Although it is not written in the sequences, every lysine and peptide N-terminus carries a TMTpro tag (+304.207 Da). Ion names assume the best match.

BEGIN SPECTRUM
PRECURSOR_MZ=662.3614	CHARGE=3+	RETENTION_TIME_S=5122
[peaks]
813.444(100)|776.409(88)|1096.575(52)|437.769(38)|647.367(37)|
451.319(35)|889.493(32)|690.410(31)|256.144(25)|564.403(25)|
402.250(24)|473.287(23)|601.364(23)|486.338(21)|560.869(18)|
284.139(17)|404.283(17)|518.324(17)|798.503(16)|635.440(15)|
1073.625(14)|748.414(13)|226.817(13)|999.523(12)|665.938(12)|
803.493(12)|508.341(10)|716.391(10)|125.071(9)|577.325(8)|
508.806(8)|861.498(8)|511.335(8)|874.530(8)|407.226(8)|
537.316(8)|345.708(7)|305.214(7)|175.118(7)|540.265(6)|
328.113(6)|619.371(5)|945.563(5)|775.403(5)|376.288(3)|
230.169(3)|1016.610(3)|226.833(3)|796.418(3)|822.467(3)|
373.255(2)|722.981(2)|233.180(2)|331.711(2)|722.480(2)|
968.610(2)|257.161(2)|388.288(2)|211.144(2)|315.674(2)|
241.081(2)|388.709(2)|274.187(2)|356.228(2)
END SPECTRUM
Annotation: 175.12 = y1 +R; 274.19 = y2 +V; 373.26 = y3 +V; 486.34 = y4 +L; 601.36 = y5 +D; 716.39 = y6 +D; 813.44 = y7 +P; 407.23 = y7^2; 999.52 = y8 +W; 1096.58 = y9 +P; 404.28 = b1 +V; 518.32 = b2 +N; 647.37 = b3 +E; 776.41 = b4 +E; 889.49 = b5 +L; 257.16 = y2-NH3; 356.23 = y3-NH3; 796.42 = y7-NH3; 376.29 = a1; 619.37 = a3; 748.41 = a4; 861.50 = a5; 211.14 = internal LP; 256.14 = internal PW-CO; 284.14 = internal PW; 328.11 = internal PDD; 540.27 = internal PDDLV; 305.21 = tag ion
Peptide candidates:
* VNEELPWPDDLVVR, probability 99%
Mods: only the fixed ones
Elemental formula: C84[13C]7H142N20[15N]2O27
Intensity explained: 58%
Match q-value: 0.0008
Neutral mass: 1984.062 Da
Probably mixed in: QSGILAAAGIYALK (3+, m/z 662.08): 451.32 = y1; 564.40 = y2; 577.33 = b3; 635.44 = y3; 690.41 = b4; 798.50 = y4; 803.49 = b5; 874.53 = b6; 945.56 = b7; 968.61 = y6; 1073.63 = b9

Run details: Digestion was done with trypsin. The experiment used Orbitrap Fusion Lumos as its mass spectrometer.